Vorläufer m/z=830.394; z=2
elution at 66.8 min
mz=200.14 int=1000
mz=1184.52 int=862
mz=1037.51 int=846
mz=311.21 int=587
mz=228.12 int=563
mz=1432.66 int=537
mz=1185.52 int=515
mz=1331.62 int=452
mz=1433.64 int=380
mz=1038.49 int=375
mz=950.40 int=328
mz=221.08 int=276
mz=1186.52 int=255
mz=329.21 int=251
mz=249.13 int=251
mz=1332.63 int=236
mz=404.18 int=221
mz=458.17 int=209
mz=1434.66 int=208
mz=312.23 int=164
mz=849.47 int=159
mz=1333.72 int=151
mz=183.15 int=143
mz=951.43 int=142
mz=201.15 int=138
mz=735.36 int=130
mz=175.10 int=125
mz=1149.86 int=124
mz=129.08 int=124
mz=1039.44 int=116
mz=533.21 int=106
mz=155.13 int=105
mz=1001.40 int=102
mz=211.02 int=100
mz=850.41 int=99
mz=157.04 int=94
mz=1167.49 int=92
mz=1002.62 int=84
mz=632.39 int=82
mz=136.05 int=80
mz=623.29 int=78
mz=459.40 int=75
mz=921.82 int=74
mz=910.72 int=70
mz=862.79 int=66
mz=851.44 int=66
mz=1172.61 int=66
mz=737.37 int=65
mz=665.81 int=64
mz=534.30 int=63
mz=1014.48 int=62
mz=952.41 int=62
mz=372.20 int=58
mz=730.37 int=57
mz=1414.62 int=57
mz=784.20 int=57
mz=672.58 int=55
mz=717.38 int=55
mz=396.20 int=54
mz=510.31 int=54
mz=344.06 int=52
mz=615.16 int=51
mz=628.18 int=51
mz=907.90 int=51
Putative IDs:
1. NITFFSTNCVEGTAR, 99%
PTMs: none
Calculated mass: 1658.7723 Da
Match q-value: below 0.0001
Protein: Sodium/potassium-transporting ATPase subunit alpha-3 (Atp1a3, Q6PIC6)
Position in protein: 231-245
Species: Mus musculus
Order not shown by the fragments: N1-I2, G12-A14
Explained peaks: {"y1-18": 157.04, "y1": 175.10, "a2": 200.14, "b2-17": 211.02, "b2": 228.12, "b3-18": 311.21, "b3": 329.21, "y4": 404.18, "b4-18": 458.17, "y10-18(2+)": 510.31, "y5": 533.21, "b5": 623.29, "y6": 632.39, "y7-18": 717.38, "y7": 735.36, "y8": 849.47, "y8 isotope": 850.41, "y9": 950.40, "y9 isotope": 951.43, "y10": 1037.51, "y10 isotope": 1038.49, "y11-17": 1167.49, "y11": 1184.52, "y11 isotope": 1185.52, "y12": 1331.62, "y12 isotope": 1332.63, "y13": 1432.66, "y13 isotope": 1433.64}

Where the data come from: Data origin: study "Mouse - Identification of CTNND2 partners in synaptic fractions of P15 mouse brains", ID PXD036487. The biological material was derived from Mus musculus. Experimental condition: strain: Swiss; material: brain synaptic membrane fraction; time: postnatal day 15. Enzymatic digestion was performed using trypsin. Data were collected with HCD fragmentation on Orbitrap Fusion. Low-resolution MS/MS; allow 0.5 m/z on fragment masses.